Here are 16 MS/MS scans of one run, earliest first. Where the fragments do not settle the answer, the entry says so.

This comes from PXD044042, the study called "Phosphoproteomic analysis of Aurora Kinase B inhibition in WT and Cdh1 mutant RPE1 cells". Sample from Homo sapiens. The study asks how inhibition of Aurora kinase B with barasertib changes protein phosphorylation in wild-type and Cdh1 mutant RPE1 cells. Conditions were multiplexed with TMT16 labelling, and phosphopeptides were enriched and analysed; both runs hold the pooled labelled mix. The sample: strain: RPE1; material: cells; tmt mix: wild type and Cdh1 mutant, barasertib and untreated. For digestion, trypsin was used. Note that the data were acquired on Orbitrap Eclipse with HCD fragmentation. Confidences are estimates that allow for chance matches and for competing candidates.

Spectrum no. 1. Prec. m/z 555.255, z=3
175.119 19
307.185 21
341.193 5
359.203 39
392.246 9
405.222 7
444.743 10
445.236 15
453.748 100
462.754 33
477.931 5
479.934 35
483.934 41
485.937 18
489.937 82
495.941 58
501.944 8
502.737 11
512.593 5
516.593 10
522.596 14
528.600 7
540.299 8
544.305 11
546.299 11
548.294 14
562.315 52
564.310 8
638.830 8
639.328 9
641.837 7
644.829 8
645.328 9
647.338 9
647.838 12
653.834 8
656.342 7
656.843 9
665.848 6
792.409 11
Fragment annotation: 175.119 -> y1; 341.193 -> y3-H2O; 359.203 -> y3; 392.246 -> b1; 405.222 -> y7-H3PO4++; 453.748 -> y8-H3PO4++; 502.737 -> y8++; 522.596 -> precursor-H3PO4+++; 562.315 -> b3-H3PO4
Shortlist:
#1 [TMTpro]-SST[Phospho]PPRQS[Phospho]PSR, more likely than not, 75%
#2 [TMTpro]-SS[Phospho]TPPRQS[Phospho]PSR, less likely, 15%
The site of the modification is ambiguous.
Species: Homo sapiens

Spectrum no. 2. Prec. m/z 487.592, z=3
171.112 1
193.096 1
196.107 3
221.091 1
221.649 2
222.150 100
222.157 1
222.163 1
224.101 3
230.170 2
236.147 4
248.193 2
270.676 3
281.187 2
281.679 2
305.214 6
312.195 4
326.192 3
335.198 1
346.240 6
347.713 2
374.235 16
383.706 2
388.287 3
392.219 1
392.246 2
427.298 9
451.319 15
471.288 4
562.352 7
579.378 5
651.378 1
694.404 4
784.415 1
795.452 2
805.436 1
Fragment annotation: 281.679 -> y2-NH3++; 305.214 -> whole tag; 451.319 -> y1; 471.288 -> b2-H3PO4; 562.352 -> y2-NH3; 579.378 -> y2; 694.404 -> y3; 784.415 -> b5-H3PO4; 795.452 -> y4
Shortlist:
#1 [TMTpro]-S[Phospho]PPTDQK[TMTpro], almost certain, 98%
PTMs: a TMTpro tag on the N-terminus, phosphorylation on S1 and a TMTpro tag on K7
Species: Homo sapiens

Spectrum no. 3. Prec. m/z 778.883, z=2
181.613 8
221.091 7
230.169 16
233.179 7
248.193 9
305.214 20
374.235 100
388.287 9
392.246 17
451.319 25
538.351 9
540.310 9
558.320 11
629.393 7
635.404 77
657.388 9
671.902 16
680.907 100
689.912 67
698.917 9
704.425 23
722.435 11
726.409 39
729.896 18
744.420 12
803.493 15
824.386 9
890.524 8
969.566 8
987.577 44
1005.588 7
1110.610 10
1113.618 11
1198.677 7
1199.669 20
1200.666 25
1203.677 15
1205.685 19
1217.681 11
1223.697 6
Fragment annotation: 305.214 -> whole tag; 451.319 -> y1; 538.351 -> y2; 558.320 -> b3-H3PO4; 635.404 -> y3; 657.388 -> b4-H3PO4; 704.425 -> y4-H3PO4; 729.896 -> precursor-H3PO4++; 803.493 -> y5-H3PO4; 824.386 -> b5-H3PO4; 890.524 -> y6-H3PO4; 987.577 -> y7-H3PO4
Shortlist:
#1 [TMTpro]-S[Phospho]PSVS[Phospho]PSK[TMTpro], highly likely, 95%
PTMs: a TMTpro tag on the N-terminus, phosphorylation on S1, phosphorylation on S5 and a TMTpro tag on K8
Species: Homo sapiens

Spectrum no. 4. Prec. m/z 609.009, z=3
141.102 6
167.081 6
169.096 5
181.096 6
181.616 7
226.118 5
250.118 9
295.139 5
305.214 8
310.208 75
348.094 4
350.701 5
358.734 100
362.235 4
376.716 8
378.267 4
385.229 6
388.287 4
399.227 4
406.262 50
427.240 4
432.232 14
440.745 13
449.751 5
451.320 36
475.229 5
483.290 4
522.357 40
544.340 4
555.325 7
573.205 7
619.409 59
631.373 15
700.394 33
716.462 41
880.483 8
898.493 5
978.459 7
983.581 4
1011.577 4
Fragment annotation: 141.102 -> int(PA-CO); 169.096 -> int(PA); 226.118 -> int(PQ); 305.214 -> whole tag; 310.208 -> y3++; 358.734 -> y4++; 378.267 -> a1; 406.262 -> b1; 451.320 -> y1; 522.357 -> y2; 619.409 -> y3; 631.373 -> b3; 700.394 -> b4-H3PO4; 716.462 -> y4; 898.493 -> b6-H3PO4; 978.459 -> b6-H2O; 1011.577 -> b7-H3PO4
Shortlist:
#1 [TMTpro]-TPQS[Phospho]PTLPPAK[TMTpro], almost certain, 99%
PTMs: a TMTpro tag on the N-terminus, phosphorylation on S4 and a TMTpro tag on K11
Species: Homo sapiens

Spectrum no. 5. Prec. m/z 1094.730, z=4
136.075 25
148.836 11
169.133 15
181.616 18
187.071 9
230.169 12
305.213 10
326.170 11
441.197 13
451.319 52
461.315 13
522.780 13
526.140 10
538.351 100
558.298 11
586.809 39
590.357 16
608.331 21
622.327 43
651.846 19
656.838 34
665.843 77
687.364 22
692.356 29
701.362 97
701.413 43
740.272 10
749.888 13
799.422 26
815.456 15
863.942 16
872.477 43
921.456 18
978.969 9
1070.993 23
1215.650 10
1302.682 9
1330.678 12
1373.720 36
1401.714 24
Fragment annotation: 136.075 -> immonium Y; 187.071 -> int(DA); 305.213 -> whole tag; 326.170 -> int(PVE); 441.197 -> int(PVED); 451.319 -> y1; 461.315 -> b1; 522.780 -> b7++; 538.351 -> y2; 558.298 -> b8++; 586.809 -> b9++; 590.357 -> b2; 622.327 -> b10++; 656.838 -> b11-H2O++; 665.843 -> b11++; 692.356 -> b12-H2O++; 701.362 -> b12++; 701.413 -> y3; 749.888 -> b13++; 799.422 -> b14++; 815.456 -> y4; 863.942 -> b15++; 872.477 -> y5; 921.456 -> b16++; 978.969 -> b17++; 1070.993 -> b19-H3PO4++; 1302.682 -> a11; 1330.678 -> b11; 1373.720 -> a12; 1401.714 -> b12
Shortlist:
#1 [TMTpro]-REPGGWGAGASAPVEDDS[Phospho]DAETYGEENDEQGNYSK[TMTpro], more likely than not, 70%
#2 [TMTpro]-REPGGWGAGASAPVEDDSDAETY[Phospho]GEENDEQGNYSK[TMTpro], less likely, 20%
#3 [TMTpro]-REPGGWGAGASAPVEDDSDAET[Phospho]YGEENDEQGNYSK[TMTpro], less likely, 5%
The site of the modification is ambiguous.
Species: Homo sapiens

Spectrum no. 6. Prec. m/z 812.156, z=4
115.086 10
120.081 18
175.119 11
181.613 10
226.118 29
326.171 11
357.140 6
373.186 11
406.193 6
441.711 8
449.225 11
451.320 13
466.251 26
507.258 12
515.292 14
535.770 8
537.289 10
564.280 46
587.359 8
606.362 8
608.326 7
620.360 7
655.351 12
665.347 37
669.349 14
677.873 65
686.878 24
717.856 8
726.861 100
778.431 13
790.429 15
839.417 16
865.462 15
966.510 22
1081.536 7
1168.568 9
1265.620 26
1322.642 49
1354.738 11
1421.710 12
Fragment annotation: 120.081 -> immonium F; 175.119 -> y1; 226.118 -> int(PQ); 326.171 -> int(PLD); 357.140 -> int(GPSD); 373.186 -> int(PQF); 406.193 -> b5-H2O++; 441.711 -> b6-H2O++; 449.225 -> y4-NH3; 466.251 -> y4; 507.258 -> b7++; 515.292 -> b9-H3PO4++; 535.770 -> b8++; 537.289 -> y5; 564.280 -> b9++; 587.359 -> b3-H2O; 608.326 -> y6; 620.360 -> b11-H3PO4++; 665.347 -> y7; 669.349 -> b11++; 677.873 -> b12-H3PO4++; 717.856 -> b12-H2O++; 726.861 -> b12++; 778.431 -> y8; 790.429 -> b14-H3PO4++; 839.417 -> b14++; 865.462 -> y9; 966.510 -> y10; 1081.536 -> y11; 1168.568 -> y12; 1265.620 -> y13; 1322.642 -> y14; 1354.738 -> b12-H3PO4; 1421.710 -> y15
Shortlist:
#1 [TMTpro]-RGSGS[Phospho]ALGGPLDPQFVGPSDTSLGAAPGHR, about even, 55%
#2 [TMTpro]-RGS[Phospho]GSALGGPLDPQFVGPSDTSLGAAPGHR, about even, 45%
The site of the modification is ambiguous.
Species: Homo sapiens

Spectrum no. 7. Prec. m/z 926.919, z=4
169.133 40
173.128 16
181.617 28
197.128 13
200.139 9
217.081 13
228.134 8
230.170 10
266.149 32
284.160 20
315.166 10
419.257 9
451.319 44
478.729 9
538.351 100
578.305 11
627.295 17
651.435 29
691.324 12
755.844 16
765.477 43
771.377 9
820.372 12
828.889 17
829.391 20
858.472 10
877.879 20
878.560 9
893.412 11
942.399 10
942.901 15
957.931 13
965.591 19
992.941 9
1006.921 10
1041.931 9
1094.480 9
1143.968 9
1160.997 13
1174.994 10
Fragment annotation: 169.133 -> int(PV-CO); 197.128 -> int(PV); 200.139 -> int(IN-CO); 217.081 -> int(ES); 228.134 -> int(IN); 266.149 -> int(PVS-H2O); 284.160 -> int(PVS); 315.166 -> int(SIN); 419.257 -> b1; 451.319 -> y1; 478.729 -> b5++; 538.351 -> y2; 627.295 -> b8-H3PO4++; 651.435 -> y3; 691.324 -> b9-H3PO4++; 755.844 -> b10-H3PO4++; 765.477 -> y4; 820.372 -> b11-H3PO4++; 858.472 -> b5-H3PO4; 877.879 -> b12-H3PO4++; 878.560 -> y5; 942.399 -> b13-H3PO4++; 942.901 -> b13-H3PO4++ M+1; 965.591 -> y6; 1006.921 -> b14-H3PO4++
Shortlist:
#1 [TMTpro]-NVRS[Phospho]DIS[Phospho]DQEEDEESEGC[Carbamidomethyl]PVSINLSK[TMTpro], almost certain, 99%
PTMs: a TMTpro tag on the N-terminus, phosphorylation on S4, phosphorylation on S7, carbamidomethylation on C18 and a TMTpro tag on K26
Species: Homo sapiens

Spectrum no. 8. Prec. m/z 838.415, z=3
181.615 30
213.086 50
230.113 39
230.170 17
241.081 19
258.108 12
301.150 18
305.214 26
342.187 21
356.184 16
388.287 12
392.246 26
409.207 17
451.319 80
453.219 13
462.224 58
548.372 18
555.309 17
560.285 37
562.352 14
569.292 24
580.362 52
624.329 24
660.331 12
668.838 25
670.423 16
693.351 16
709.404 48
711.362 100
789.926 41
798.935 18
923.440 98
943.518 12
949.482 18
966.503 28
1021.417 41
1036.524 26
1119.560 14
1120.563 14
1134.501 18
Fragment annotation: 213.086 -> int(PD); 230.113 -> int(TQ); 258.108 -> int(QE); 301.150 -> int(TQA); 305.214 -> whole tag; 392.246 -> b1; 451.319 -> y1; 555.309 -> b2; 562.352 -> y2-H2O; 580.362 -> y2; 624.329 -> b3-H2O; 709.404 -> y3; 711.362 -> b4-H3PO4; 923.440 -> b6-H3PO4; 949.482 -> y5-NH3; 966.503 -> y5; 1021.417 -> b6; 1036.524 -> b7-H3PO4; 1134.501 -> b7
Shortlist:
#1 [TMTpro]-SYSS[Phospho]PDITQAIQEEEK[TMTpro], about even, 55%
#2 [TMTpro]-SYS[Phospho]SPDITQAIQEEEK[TMTpro], about even, 45%
The site of the modification is ambiguous.
Species: Homo sapiens

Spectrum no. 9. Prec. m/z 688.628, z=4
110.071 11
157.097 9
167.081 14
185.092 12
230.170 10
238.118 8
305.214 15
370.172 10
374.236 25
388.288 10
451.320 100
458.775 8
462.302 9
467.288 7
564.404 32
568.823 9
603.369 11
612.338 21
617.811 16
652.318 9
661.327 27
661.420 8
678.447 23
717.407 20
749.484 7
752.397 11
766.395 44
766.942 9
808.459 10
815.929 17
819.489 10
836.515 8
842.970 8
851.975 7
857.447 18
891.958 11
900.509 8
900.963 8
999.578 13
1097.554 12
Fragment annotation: 110.071 -> immonium H; 157.097 -> int(SP-CO); 167.081 -> int(SP-H2O); 185.092 -> int(SP); 305.214 -> whole tag; 370.172 -> int(PSAN); 451.320 -> y1; 458.775 -> y6-NH3++; 467.288 -> y6++; 564.404 -> y2; 568.823 -> b8-H3PO4++; 612.338 -> b9-H3PO4++; 617.811 -> b8++; 652.318 -> b9-H2O++; 661.327 -> b9++; 661.420 -> y3-NH3; 678.447 -> y3; 717.407 -> b11-H3PO4++; 749.484 -> y4; 766.395 -> b11++; 766.942 -> b12-H3PO4++; 815.929 -> b12++; 819.489 -> y5-NH3; 836.515 -> y5; 857.447 -> b13-H2O++; 900.509 -> b6-H3PO4; 900.963 -> b14-H2O++; 999.578 -> b7-H3PO4; 1097.554 -> b7
Shortlist:
#1 [TMTpro]-S[Phospho]PTLSQVHSPLVTSPSANLK[TMTpro], highly likely, 95%
PTMs: a TMTpro tag on the N-terminus, phosphorylation on S1 and a TMTpro tag on K20
Species: Homo sapiens

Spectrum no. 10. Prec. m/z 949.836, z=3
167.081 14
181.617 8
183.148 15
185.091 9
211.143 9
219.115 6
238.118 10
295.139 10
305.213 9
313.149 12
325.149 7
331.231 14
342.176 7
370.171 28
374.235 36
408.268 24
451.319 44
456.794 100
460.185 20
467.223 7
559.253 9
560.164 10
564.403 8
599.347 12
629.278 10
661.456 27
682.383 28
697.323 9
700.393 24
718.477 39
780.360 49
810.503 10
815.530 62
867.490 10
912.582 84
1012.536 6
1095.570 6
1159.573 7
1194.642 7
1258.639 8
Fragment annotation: 167.081 -> int(PS-H2O); 183.148 -> int(PL-CO); 185.091 -> int(PS); 211.143 -> int(PL); 295.139 -> int(PSQ-H2O); 305.213 -> whole tag; 313.149 -> int(PSQ); 331.231 -> y3++; 370.171 -> int(PSAN); 408.268 -> y5++; 451.319 -> y1; 456.794 -> y6++; 460.185 -> int(PSQM[Oxidation]); 467.223 -> int(PSANP); 559.253 -> int(PSQM[Oxidation]V); 564.403 -> y2; 599.347 -> b3-H3PO4; 661.456 -> y3; 697.323 -> b3; 700.393 -> b4-H3PO4; 718.477 -> y4; 780.360 -> b4-H2O; 815.530 -> y5; 912.582 -> y6; 1012.536 -> b7-H3PO4; 1159.573 -> b8-H3PO4; 1258.639 -> b9-H3PO4
Shortlist:
#1 [TMTpro]-S[Phospho]PQTPSQM[Oxidation]VPLPSANPPGPLK[TMTpro], almost certain, 99%
PTMs: a TMTpro tag on the N-terminus, phosphorylation on S1, oxidation on M8 and a TMTpro tag on K21
Species: Homo sapiens

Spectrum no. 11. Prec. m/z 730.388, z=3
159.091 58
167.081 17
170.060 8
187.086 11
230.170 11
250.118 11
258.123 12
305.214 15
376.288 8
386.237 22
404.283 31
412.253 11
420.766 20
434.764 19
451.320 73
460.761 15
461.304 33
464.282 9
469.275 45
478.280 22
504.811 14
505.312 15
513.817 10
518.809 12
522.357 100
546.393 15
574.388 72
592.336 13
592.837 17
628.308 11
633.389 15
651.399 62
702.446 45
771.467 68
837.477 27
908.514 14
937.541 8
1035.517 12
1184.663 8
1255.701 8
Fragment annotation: 159.091 -> immonium W; 258.123 -> int(AW); 305.214 -> whole tag; 376.288 -> a1; 404.283 -> b1; 451.320 -> y1; 461.304 -> b2; 522.357 -> y2; 546.393 -> a3; 574.388 -> b3; 633.389 -> y3-H2O; 651.399 -> y3; 702.446 -> b4; 771.467 -> b5-H3PO4; 837.477 -> y4; 908.514 -> y5; 1035.517 -> b7-H2O
Shortlist:
#1 [TMTpro]-VGLQS[Phospho]PSVEAWEAK[TMTpro], almost certain, 99%
PTMs: a TMTpro tag on the N-terminus, phosphorylation on S5 and a TMTpro tag on K14
Species: Homo sapiens

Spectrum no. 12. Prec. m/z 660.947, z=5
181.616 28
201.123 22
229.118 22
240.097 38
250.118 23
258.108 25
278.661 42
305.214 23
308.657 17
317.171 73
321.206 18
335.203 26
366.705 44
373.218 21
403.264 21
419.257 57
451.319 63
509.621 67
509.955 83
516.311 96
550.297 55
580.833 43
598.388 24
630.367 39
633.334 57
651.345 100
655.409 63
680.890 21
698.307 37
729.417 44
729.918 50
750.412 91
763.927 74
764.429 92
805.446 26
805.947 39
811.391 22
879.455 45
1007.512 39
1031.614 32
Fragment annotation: 201.123 -> int(TV); 229.118 -> int(VE); 240.097 -> int(EQ-H2O); 258.108 -> int(EQ); 305.214 -> whole tag; 373.218 -> y3; 403.264 -> y4++; 419.257 -> b1; 516.311 -> y6++; 550.297 -> b2; 580.833 -> y7++; 630.367 -> y8++; 633.334 -> b3-H2O; 651.345 -> b3; 680.890 -> y9++; 729.417 -> y10++; 729.918 -> y10++ M+1; 750.412 -> b4; 763.927 -> y11-H3PO4++; 764.429 -> y11-H3PO4++ M+1; 879.455 -> b5; 1007.512 -> b6; 1031.614 -> y6
Shortlist:
#1 [TMTpro]-NMTVEQLLTGSPTS[Phospho]PTVEPEK[TMTpro]PTR, highly likely, 85%
#2 [TMTpro]-NMTVEQLLTGS[Phospho]PTSPTVEPEK[TMTpro]PTR, less likely, 10%
The site of the modification is ambiguous.
PTMs: a TMTpro tag on the N-terminus, phosphorylation on S14 and a TMTpro tag on K21
Species: Homo sapiens

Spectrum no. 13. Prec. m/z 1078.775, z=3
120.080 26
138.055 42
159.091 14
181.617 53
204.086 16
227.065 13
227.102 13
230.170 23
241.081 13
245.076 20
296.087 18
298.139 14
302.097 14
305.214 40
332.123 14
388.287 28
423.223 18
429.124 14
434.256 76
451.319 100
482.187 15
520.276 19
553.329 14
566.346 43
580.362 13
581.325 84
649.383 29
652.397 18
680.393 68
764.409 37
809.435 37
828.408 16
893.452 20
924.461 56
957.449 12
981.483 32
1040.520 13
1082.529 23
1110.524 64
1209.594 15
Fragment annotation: 120.080 -> immonium F; 227.065 -> int(ED-H2O); 245.076 -> int(ED); 302.097 -> int(EDG); 305.214 -> whole tag; 434.256 -> b1; 451.319 -> y1; 553.329 -> a2; 566.346 -> y2; 581.325 -> b2; 649.383 -> y3-CH4SO; 652.397 -> a3; 680.393 -> b3; 764.409 -> y4-CH4SO; 809.435 -> b4; 828.408 -> y4; 893.452 -> y5-CH4SO; 924.461 -> b5; 957.449 -> y5; 981.483 -> b6; 1040.520 -> y6-CH4SO; 1082.529 -> a7; 1110.524 -> b7; 1209.594 -> b8
Shortlist:
#1 [TMTpro]-EFVEDGEVDES[Phospho]DIS[Phospho]DFEDM[Oxidation]DK[TMTpro], almost certain, 99%
PTMs: a TMTpro tag on the N-terminus, phosphorylation on S11, phosphorylation on S14, oxidation on M19 and a TMTpro tag on K21
Species: Homo sapiens

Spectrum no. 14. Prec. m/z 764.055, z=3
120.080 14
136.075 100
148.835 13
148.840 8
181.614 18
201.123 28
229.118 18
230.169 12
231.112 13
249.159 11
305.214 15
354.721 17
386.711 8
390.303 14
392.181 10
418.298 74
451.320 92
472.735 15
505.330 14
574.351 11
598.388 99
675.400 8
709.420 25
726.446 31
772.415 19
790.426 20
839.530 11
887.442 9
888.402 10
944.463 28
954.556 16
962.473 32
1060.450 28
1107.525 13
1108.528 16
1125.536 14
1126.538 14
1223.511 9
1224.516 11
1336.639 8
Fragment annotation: 120.080 -> immonium F; 136.075 -> immonium Y; 201.123 -> int(ID-CO); 229.118 -> int(ID); 305.214 -> whole tag; 390.303 -> a1; 392.181 -> int(YID); 418.298 -> b1; 451.320 -> y1; 505.330 -> b2; 574.351 -> b3-H3PO4; 598.388 -> y2; 675.400 -> b4-H3PO4; 709.420 -> y3-NH3; 726.446 -> y3; 790.426 -> b5-H3PO4; 839.530 -> y4; 888.402 -> b5; 954.556 -> y5; 962.473 -> b7-H3PO4; 1060.450 -> b7; 1125.536 -> b8-H3PO4; 1126.538 -> b8-H3PO4 M+1; 1223.511 -> b8; 1224.516 -> b8 M+1
Shortlist:
#1 [TMTpro]-LSS[Phospho]TDDGYIDLQFK[TMTpro], more likely than not, 80%
#2 [TMTpro]-LSST[Phospho]DDGYIDLQFK[TMTpro], less likely, 20%
The site of the modification is ambiguous.
Species: Homo sapiens

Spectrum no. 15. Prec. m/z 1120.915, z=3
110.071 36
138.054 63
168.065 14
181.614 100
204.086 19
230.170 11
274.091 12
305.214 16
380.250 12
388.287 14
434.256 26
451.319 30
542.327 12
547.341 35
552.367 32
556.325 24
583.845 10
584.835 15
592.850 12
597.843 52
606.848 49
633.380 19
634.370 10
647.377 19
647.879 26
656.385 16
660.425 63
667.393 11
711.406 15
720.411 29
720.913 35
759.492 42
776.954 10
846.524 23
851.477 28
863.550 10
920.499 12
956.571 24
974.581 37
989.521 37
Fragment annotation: 110.071 -> immonium H; 305.214 -> whole tag; 434.256 -> b1; 451.319 -> y1; 547.341 -> b2; 552.367 -> y2; 556.325 -> b7++; 597.843 -> b8-H2O++; 606.848 -> b8++; 647.377 -> b9-H2O++; 647.879 -> b9-H2O++ M+1; 656.385 -> b9++; 660.425 -> b3; 667.393 -> y3; 711.406 -> b10-H2O++; 720.411 -> b10++; 720.913 -> b10++ M+1; 759.492 -> b4; 776.954 -> b11++; 846.524 -> b5; 851.477 -> y5; 920.499 -> y6-H3PO4; 956.571 -> b6-H2O; 974.581 -> b6
Shortlist:
#1 [TMTpro]-ELLVSQHTVQLVGGLS[Phospho]PLSS[Phospho]PSDTK[TMTpro], more likely than not, 65%
#2 [TMTpro]-ELLVSQHTVQLVGGLSPLS[Phospho]S[Phospho]PSDTK[TMTpro], less likely, 25%
The site of the modification is ambiguous.
Species: Homo sapiens

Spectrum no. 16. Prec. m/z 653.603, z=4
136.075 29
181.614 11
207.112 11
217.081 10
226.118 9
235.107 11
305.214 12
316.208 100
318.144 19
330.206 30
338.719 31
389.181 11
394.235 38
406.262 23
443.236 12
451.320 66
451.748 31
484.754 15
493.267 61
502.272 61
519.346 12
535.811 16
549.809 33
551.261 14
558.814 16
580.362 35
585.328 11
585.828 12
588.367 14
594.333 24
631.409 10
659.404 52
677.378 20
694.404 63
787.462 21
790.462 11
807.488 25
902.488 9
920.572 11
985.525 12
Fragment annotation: 136.075 -> immonium Y; 305.214 -> whole tag; 406.262 -> b1; 451.320 -> y1; 519.346 -> b2; 580.362 -> y2; 588.367 -> b3-H3PO4; 659.404 -> b4-H3PO4; 677.378 -> y3-NH3; 694.404 -> y3; 787.462 -> b5-H3PO4; 790.462 -> y4-NH3; 807.488 -> y4; 902.488 -> b6-H3PO4; 920.572 -> y5
Shortlist:
#1 [TMTpro]-TIS[Phospho]AQDTLAYATALLNEK[TMTpro], almost certain, 99%
PTMs: a TMTpro tag on the N-terminus, phosphorylation on S3 and a TMTpro tag on K18
Species: Homo sapiens